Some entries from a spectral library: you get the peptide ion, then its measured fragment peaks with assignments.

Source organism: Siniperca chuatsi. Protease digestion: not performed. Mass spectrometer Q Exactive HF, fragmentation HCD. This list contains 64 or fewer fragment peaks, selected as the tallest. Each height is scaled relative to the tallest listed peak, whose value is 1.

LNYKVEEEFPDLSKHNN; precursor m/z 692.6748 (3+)
102.055 Th / 0.18 immonium E
116.071 Th / 0.04
120.081 Th / 0.41 immonium F
129.102 Th / 1.00
130.050 Th / 0.05
130.087 Th / 0.07
136.076 Th / 0.06 immonium Y
147.113 Th / 0.16
183.113 Th / 0.06
185.093 Th / 0.05
189.087 Th / 0.07
199.072 Th / 0.07
201.124 Th / 0.08
203.102 Th / 0.14
213.087 Th / 0.23
217.082 Th / 0.07
226.119 Th / 0.24
227.067 Th / 0.06
228.134 Th / 0.15 b2
241.082 Th / 0.05
244.130 Th / 0.16
259.093 Th / 0.07
260.196 Th / 0.10
292.166 Th / 0.04
326.170 Th / 0.11 PDL internal
328.114 Th / 0.06
355.162 Th / 0.05
384.161 Th / 0.13 y3
413.205 Th / 0.05 PDLS internal
448.701 Th / 0.05
454.218 Th / 0.05 y8-NH3 2+
462.730 Th / 0.22 y8 2+
483.783 Th / 0.05
489.342 Th / 0.05
534.308 Th / 0.08
542.248 Th / 0.05
557.770 Th / 0.05
599.289 Th / 0.05 y5
617.436 Th / 0.06
641.313 Th / 0.05
660.348 Th / 0.06
670.340 Th / 0.05
687.884 Th / 0.08
688.027 Th / 0.08
688.361 Th / 0.11
698.337 Th / 0.07
712.375 Th / 0.07 y6
732.461 Th / 0.06
747.398 Th / 0.05 b6
748.420 Th / 0.06
767.361 Th / 0.07
827.401 Th / 0.05 y7
845.455 Th / 0.10
854.461 Th / 0.38
876.456 Th / 0.05 b7
879.536 Th / 0.08
907.427 Th / 0.05 y8-NH3
914.406 Th / 0.15
921.501 Th / 0.04
924.448 Th / 0.17 y8
966.561 Th / 0.14
1005.485 Th / 0.09 b8
1067.606 Th / 0.21
1166.675 Th / 0.05
Conf.: confident